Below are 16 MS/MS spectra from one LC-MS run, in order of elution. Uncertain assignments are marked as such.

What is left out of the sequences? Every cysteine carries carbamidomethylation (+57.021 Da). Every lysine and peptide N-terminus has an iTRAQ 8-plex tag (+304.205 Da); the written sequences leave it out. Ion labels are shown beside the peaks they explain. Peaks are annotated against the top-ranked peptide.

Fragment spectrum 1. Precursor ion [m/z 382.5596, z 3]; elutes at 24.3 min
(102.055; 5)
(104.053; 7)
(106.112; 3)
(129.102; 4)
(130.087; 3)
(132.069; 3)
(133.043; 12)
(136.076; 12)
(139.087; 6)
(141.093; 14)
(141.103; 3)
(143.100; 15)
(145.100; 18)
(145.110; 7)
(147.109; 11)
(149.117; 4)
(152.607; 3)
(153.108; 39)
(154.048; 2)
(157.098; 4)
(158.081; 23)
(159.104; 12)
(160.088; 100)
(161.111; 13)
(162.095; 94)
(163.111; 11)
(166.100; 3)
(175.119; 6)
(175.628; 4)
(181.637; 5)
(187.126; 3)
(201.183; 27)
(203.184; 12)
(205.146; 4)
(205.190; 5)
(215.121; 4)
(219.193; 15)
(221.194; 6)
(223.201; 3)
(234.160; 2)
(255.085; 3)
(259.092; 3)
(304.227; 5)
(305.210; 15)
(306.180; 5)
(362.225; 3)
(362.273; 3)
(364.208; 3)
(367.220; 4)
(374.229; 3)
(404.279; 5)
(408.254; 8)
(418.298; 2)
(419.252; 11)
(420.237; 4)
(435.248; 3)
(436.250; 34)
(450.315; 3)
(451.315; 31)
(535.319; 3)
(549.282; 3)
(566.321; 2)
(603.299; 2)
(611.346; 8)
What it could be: unknown

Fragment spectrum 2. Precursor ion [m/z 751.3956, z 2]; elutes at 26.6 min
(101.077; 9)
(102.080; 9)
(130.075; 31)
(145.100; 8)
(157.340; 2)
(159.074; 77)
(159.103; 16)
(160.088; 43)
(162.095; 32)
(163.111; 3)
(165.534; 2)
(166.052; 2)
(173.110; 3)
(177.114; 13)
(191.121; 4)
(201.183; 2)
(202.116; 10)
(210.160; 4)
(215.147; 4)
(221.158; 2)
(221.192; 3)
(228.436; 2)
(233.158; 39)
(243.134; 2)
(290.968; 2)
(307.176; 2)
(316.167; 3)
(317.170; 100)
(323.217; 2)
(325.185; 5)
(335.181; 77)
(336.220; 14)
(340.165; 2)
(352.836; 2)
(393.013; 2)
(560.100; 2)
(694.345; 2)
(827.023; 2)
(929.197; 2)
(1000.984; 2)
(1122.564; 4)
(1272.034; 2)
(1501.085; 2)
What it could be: no reliable match

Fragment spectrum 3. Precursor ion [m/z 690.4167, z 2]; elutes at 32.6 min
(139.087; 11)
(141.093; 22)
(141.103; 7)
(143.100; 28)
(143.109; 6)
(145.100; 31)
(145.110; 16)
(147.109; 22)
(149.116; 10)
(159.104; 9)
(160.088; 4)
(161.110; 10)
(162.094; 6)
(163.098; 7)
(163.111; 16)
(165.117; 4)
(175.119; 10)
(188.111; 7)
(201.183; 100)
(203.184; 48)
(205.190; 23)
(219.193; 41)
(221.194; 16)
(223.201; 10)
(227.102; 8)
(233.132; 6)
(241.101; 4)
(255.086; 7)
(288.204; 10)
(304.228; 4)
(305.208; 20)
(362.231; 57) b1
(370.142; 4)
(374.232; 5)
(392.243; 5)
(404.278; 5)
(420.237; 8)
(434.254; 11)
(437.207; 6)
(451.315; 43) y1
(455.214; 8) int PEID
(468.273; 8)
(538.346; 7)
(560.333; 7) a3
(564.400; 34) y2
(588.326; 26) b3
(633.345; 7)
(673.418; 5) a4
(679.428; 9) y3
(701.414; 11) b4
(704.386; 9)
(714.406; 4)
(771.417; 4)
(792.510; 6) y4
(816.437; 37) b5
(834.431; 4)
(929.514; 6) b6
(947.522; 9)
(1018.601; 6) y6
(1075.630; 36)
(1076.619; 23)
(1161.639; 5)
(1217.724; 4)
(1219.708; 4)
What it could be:
#1 GPEIDIK (leaning)

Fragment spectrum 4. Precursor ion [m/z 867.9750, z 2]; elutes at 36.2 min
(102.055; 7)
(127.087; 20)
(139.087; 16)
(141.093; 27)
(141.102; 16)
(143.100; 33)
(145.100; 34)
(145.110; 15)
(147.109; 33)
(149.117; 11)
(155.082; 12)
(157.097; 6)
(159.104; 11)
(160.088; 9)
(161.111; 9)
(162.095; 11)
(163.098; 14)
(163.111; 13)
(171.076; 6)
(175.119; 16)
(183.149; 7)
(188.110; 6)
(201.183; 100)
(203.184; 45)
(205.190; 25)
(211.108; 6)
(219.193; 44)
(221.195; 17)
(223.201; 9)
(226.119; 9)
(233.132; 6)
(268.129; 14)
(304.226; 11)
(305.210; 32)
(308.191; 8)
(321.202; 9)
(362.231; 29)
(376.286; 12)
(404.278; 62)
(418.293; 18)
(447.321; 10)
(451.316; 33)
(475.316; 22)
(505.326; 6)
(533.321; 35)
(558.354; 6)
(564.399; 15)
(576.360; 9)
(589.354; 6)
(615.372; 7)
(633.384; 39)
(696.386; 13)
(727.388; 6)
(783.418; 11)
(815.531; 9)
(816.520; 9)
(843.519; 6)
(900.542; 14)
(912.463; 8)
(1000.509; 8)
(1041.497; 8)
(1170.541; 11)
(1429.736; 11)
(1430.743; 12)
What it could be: unassigned

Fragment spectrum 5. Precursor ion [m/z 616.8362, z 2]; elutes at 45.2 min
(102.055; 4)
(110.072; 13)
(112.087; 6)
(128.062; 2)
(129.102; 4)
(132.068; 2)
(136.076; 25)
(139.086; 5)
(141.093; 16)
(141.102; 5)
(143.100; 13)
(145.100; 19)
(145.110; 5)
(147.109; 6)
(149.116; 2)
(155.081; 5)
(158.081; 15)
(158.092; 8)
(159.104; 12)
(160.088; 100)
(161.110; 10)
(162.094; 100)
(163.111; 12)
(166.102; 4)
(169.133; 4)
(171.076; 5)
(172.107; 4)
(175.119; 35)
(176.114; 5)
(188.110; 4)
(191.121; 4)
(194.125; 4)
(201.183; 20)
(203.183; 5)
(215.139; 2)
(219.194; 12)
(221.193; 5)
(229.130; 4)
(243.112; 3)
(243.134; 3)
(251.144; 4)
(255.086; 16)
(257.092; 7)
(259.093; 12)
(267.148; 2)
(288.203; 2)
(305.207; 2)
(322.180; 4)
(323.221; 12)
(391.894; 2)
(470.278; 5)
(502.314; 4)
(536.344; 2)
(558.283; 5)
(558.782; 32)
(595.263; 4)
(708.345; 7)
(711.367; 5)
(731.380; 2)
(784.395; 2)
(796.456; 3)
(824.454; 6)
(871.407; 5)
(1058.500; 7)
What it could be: no confident match

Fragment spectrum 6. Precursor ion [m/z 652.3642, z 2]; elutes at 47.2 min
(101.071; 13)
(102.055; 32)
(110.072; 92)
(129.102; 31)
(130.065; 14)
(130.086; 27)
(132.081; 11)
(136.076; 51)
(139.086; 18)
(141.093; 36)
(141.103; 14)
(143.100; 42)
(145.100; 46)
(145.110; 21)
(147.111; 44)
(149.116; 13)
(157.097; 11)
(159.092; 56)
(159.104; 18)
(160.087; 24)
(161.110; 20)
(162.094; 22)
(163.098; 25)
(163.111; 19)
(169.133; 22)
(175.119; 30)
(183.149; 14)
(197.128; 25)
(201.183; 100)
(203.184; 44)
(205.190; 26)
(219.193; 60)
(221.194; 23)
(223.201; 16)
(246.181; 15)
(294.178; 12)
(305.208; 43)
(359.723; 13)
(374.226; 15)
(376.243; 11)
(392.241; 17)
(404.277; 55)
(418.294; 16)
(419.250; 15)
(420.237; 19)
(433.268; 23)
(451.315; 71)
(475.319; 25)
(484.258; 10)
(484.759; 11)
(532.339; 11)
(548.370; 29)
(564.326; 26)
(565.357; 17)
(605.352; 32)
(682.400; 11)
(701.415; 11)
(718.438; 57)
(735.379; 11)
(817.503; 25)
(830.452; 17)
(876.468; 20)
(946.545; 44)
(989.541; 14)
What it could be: unidentified

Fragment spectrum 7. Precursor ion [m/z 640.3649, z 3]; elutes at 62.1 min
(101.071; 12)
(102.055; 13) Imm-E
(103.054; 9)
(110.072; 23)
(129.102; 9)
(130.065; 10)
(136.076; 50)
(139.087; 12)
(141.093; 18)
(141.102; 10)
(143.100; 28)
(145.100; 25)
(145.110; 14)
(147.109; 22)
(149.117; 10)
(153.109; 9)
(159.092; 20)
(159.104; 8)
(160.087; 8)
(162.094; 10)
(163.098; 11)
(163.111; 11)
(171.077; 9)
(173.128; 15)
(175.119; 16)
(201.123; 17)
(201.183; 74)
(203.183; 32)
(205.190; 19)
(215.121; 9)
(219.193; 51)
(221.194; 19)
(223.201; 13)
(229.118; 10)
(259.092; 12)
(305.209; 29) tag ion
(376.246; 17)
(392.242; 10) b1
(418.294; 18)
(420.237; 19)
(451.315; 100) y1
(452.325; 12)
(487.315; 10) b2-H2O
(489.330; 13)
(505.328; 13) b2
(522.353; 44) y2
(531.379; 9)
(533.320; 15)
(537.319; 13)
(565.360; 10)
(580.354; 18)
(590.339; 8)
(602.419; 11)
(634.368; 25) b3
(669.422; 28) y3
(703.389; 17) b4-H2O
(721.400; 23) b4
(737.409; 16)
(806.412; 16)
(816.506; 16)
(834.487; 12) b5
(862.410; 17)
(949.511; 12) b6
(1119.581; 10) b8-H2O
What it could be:
#1 SLESLDTSLFAK (confident)

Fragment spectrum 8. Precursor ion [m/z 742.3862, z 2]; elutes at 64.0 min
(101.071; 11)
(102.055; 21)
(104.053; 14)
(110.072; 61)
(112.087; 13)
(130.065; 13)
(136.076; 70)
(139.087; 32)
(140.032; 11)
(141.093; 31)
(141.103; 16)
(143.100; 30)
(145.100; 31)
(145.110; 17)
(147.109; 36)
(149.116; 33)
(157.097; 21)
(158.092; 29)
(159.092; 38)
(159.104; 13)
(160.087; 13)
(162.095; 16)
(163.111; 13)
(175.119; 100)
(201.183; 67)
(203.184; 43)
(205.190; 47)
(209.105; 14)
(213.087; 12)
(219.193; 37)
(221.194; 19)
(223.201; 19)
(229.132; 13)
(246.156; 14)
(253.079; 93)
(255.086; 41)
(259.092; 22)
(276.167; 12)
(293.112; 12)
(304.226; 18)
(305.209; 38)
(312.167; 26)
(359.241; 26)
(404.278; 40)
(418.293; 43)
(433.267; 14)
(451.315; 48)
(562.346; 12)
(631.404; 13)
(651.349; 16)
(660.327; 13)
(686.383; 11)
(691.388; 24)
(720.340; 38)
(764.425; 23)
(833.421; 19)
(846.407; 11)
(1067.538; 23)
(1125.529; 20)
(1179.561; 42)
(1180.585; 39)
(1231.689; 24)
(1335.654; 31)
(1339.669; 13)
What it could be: none found

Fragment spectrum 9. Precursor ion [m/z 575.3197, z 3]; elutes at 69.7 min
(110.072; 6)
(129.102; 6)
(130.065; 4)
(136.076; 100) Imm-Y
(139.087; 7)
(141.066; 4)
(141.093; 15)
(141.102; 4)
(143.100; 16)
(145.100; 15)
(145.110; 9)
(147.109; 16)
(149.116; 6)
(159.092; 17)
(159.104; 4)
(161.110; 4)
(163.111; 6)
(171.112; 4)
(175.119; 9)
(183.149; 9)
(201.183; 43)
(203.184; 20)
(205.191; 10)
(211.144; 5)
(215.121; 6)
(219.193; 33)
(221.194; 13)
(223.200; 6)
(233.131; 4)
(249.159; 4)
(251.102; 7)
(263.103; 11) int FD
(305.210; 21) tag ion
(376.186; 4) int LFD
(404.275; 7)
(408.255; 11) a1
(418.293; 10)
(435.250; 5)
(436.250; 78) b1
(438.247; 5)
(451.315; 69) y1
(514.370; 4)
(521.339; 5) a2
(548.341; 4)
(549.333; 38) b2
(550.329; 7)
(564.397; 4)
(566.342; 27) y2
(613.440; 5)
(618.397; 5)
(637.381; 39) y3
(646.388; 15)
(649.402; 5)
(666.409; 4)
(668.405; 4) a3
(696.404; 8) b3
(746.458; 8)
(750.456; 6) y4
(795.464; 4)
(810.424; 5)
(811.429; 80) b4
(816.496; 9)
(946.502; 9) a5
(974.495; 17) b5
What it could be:
#1 MLFDYLADK (confident)

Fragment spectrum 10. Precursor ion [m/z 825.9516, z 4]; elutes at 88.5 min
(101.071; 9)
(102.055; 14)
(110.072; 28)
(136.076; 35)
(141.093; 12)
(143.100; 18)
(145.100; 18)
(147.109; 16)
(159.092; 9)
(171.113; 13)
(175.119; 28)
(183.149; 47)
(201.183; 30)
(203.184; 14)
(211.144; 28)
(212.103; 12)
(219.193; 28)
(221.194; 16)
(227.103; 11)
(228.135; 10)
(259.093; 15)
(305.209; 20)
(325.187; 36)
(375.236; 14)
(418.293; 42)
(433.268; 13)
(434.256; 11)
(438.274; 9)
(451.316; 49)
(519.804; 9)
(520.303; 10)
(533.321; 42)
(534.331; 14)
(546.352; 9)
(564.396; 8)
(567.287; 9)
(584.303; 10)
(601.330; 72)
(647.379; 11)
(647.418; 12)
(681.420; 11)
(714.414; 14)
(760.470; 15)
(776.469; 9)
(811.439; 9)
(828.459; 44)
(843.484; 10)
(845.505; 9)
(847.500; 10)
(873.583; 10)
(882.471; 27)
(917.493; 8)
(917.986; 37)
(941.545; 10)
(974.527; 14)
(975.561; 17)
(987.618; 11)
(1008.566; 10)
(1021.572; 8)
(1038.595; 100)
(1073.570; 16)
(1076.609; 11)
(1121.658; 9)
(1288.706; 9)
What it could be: no peptide assigned
A peptide near this m/z would explain some peaks: QLTLLGGPTPNTGAALEFVLR/3 at m/z 824.81, with y1 175.12, b2 546.35, y6 776.47, y7 847.50, y9 975.56, b7 987.62, y10 1076.61

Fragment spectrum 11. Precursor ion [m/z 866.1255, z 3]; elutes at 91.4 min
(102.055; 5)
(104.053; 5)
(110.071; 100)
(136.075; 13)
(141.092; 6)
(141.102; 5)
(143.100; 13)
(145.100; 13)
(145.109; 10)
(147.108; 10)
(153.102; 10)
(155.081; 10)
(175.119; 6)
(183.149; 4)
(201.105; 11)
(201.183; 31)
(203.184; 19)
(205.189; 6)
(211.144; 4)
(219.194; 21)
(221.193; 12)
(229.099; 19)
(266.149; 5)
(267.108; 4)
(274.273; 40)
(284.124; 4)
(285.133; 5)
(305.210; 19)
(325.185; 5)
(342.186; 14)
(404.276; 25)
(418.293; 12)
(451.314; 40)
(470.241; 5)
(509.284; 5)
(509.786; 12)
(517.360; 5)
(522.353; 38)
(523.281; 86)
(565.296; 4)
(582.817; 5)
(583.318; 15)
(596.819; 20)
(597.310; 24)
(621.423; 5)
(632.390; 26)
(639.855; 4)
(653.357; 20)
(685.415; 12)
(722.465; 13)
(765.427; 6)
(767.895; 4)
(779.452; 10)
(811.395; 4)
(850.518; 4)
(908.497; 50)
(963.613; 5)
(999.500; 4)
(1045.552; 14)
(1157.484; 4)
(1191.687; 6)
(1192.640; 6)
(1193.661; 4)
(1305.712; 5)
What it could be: not identified

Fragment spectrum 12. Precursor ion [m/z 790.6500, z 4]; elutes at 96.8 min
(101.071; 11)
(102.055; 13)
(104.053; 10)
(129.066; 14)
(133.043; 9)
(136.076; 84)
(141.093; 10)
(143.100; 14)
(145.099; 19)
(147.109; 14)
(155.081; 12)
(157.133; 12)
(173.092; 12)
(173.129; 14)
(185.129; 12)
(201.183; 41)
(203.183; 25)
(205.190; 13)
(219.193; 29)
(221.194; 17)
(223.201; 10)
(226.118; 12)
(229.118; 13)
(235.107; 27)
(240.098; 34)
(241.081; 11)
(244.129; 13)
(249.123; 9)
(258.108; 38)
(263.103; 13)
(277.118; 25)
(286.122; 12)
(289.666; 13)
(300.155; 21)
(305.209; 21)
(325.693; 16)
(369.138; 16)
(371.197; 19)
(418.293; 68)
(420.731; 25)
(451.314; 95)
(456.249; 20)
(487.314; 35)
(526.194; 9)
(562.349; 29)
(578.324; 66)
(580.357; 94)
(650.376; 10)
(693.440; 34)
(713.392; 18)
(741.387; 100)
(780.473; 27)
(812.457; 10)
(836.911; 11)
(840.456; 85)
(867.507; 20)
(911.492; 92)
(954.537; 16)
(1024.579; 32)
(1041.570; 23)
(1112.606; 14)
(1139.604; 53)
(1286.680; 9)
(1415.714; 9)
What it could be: unidentified

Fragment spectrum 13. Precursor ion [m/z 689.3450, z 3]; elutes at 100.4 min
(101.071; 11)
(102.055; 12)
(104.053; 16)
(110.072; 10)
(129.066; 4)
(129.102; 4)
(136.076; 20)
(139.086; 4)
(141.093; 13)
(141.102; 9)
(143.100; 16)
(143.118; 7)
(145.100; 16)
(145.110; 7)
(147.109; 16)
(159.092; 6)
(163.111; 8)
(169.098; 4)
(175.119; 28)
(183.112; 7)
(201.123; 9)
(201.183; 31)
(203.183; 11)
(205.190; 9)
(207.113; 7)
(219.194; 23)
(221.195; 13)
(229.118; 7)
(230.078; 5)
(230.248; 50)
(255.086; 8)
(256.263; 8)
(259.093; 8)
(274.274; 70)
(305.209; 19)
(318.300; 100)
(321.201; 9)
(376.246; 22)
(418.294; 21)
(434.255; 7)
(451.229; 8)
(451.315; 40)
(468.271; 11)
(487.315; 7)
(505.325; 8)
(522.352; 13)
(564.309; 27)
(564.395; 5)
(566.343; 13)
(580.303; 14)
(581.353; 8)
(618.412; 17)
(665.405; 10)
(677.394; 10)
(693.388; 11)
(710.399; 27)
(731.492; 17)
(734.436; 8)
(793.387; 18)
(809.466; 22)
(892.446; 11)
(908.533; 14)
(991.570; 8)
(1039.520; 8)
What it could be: unknown

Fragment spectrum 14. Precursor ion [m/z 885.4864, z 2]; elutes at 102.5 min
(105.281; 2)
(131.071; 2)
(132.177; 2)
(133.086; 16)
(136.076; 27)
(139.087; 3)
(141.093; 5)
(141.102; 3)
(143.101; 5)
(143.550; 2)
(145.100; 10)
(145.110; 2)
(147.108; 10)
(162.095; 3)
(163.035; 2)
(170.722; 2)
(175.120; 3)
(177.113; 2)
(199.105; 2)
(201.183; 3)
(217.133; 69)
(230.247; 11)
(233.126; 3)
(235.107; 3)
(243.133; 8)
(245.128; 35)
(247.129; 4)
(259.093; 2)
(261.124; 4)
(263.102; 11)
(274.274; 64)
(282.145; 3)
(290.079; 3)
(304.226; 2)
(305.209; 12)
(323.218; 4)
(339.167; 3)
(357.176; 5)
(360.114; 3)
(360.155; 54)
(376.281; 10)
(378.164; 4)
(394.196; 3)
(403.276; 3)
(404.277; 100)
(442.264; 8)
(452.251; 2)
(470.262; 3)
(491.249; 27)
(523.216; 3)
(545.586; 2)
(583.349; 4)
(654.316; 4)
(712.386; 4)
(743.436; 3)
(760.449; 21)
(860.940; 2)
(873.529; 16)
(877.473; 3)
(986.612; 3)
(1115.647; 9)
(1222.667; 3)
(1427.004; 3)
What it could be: no peptide assigned

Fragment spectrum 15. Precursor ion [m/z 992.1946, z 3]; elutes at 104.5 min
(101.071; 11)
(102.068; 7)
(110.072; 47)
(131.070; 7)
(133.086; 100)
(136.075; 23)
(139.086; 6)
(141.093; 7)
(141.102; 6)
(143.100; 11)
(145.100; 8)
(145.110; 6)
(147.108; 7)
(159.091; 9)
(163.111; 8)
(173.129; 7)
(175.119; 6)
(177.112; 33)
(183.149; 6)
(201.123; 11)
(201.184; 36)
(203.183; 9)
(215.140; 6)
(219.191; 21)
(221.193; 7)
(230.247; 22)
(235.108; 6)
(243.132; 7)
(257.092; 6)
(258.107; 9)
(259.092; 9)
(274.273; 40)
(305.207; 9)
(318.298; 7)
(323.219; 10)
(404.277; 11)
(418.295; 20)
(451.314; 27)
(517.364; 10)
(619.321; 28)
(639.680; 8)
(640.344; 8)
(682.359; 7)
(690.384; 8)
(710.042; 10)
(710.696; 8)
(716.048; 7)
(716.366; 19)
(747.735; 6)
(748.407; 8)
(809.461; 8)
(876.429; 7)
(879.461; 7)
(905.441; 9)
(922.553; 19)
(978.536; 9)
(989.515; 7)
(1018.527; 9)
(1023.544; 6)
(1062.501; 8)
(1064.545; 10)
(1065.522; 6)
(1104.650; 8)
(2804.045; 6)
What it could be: no reliable match

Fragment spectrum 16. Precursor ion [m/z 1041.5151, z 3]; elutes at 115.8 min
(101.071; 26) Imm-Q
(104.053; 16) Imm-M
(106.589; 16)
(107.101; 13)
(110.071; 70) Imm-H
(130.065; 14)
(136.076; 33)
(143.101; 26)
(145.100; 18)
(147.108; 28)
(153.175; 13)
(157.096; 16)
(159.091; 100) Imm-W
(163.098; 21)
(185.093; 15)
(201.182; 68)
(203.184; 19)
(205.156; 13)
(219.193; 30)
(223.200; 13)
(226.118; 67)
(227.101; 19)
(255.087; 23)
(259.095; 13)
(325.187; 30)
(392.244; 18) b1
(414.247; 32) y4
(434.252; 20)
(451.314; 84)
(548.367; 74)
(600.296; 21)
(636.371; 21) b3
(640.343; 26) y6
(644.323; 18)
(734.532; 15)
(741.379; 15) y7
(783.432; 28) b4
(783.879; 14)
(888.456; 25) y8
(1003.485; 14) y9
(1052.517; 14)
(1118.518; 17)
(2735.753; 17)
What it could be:
#1 SLMFMQWGQLLDHDLDFTPEPAAR (fairly confident)

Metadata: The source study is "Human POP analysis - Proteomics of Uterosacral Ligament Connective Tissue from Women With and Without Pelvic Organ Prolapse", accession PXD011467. The biological material was derived from Homo sapiens. Experimental condition: material: uterosacral ligament connective tissue. Digested with trypsin. The data come from Q Exactive.